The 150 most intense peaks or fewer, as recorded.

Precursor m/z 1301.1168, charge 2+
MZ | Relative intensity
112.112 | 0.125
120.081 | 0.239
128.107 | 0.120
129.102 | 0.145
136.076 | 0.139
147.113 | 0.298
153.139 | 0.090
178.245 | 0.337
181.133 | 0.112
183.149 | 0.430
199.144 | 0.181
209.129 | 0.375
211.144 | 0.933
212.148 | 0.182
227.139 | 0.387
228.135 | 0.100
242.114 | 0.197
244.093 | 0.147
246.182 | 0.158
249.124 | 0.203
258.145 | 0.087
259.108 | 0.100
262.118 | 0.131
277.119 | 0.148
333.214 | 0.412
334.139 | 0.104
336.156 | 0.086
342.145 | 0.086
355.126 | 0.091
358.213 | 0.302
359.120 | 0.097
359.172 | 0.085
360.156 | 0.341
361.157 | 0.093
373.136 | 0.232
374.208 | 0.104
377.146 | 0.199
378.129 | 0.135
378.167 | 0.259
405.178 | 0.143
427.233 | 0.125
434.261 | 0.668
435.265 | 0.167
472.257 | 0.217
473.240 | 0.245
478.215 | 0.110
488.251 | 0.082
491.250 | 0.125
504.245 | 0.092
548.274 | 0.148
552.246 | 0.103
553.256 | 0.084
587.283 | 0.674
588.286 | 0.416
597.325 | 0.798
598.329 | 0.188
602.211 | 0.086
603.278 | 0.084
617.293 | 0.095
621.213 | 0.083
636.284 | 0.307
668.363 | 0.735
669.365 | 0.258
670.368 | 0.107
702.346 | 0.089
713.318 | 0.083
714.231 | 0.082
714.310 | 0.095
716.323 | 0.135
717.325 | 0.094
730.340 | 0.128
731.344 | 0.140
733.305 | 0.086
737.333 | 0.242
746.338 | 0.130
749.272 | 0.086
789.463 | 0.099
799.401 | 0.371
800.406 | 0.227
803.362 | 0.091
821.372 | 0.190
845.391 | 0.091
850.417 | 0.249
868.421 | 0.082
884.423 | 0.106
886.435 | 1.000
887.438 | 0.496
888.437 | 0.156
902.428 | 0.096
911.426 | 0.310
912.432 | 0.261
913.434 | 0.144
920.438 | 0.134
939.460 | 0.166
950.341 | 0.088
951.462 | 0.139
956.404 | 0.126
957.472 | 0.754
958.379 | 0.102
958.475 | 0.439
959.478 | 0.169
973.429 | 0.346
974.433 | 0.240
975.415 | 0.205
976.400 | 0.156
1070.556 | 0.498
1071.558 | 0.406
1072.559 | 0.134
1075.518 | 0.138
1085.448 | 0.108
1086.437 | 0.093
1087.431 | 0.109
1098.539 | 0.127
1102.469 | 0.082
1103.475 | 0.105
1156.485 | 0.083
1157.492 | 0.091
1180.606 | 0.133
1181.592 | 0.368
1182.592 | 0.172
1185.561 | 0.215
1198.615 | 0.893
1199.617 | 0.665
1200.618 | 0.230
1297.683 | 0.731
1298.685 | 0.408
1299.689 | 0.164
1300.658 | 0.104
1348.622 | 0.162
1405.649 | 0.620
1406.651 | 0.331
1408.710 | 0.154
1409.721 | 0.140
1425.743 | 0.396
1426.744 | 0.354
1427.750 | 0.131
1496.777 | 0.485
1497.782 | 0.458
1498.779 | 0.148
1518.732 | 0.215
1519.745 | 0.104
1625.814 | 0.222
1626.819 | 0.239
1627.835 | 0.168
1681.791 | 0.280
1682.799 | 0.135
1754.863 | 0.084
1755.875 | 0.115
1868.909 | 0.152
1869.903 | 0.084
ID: [+42.0106]-AYTIGSEGVYIGYSFTLTSASDEK
Est. probability: 80%
Next best: none
Measured neutral mass: 2600.219 Da
Peak assignments:
| m/z | ion |
|---|---|
| 147.11 | y1 |
| 478.22 | y4 |
| 636.28 | y6 |
| 737.33 | y7 |
| 850.42 | y8 |
| 951.46 | y9 |
| 1098.54 | y10 |
| 1185.56 | y11 |
| 1348.62 | y12 |
| 1405.65 | y13 |
| 1518.73 | y14 |
| 1681.79 | y15 |
| 277.12 | b2 |
| 378.17 | b3 |
| 491.25 | b4 |
| 548.27 | b5 |
| 821.37 | b8 |
| 920.44 | b9 |
| 129.10 | y1-H2O |
| 258.15 | y2-H2O |
| 259.11 | b2-H2O |
| 360.16 | b3-H2O |
| 473.24 | b4-H2O |
| 617.29 | b6-H2O |
| 746.34 | b7-H2O |
| 803.36 | b8-H2O |
| 902.43 | b9-H2O |
| 249.12 | a2 |
| 336.16 | int. SFT |
| 120.08 | immonium F |
| 136.08 | immonium Y |
| 361.16 | b3-H2O isotope |
| 1406.65 | y13 isotope |
| 1519.75 | y14 isotope |
| 1682.80 | y15 isotope |

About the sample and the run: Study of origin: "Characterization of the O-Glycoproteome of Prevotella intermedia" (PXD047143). Sample: Prevotella intermedia ATCC 25611 = DSM 20706. Sample conditions: strain: ATCC 25611. The digesting enzyme was trypsin. The instrument was Orbitrap Fusion Lumos.